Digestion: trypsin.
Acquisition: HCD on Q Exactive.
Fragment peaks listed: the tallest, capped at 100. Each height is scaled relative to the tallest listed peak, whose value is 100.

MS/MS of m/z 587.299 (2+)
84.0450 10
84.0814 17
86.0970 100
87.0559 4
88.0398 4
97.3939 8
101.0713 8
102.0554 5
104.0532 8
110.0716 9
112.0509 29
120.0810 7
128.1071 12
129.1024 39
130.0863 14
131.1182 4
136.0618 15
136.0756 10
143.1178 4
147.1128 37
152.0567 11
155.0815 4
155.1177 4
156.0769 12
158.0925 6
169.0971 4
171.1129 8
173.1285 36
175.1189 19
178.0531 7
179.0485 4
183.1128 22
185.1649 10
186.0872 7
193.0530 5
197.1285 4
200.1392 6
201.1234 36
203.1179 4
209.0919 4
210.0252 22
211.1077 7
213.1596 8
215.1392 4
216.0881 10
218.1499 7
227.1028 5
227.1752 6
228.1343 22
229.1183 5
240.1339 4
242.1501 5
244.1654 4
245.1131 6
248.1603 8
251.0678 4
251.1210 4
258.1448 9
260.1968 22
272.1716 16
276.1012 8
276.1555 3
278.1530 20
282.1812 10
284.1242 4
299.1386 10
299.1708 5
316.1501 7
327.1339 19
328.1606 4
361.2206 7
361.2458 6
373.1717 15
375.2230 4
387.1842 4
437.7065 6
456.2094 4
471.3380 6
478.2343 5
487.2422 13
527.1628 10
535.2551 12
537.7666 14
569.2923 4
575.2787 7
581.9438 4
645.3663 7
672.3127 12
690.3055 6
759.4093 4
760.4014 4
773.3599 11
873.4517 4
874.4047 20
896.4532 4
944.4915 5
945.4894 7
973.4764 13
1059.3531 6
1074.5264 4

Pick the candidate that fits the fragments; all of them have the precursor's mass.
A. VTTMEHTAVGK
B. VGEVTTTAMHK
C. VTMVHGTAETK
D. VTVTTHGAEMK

VTVTTHGAEMK, listed as D.

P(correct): 99%
Peak annotations: E-H2O immonium = 84.0450, K-NH3 immonium = 84.0814, E immonium = 102.0554, M immonium = 104.0532, H immonium = 110.0716, y1-H2O = 129.1024, y1-NH3 = 130.0863, y1 = 147.1128, a2 = 173.1285, b2-H2O = 183.1128, b2 = 201.1234, y2 = 278.1530, b3-H2O = 282.1812, y7++ = 387.1842, y8++ = 437.7065, y4 = 478.2343, y9++ = 487.2422, y5 = 535.2551, y10++ = 537.7666, y6 = 672.3127, y7 = 773.3599, y8 = 874.4047, b9 = 896.4532, y9 = 973.4764, y10 = 1074.5264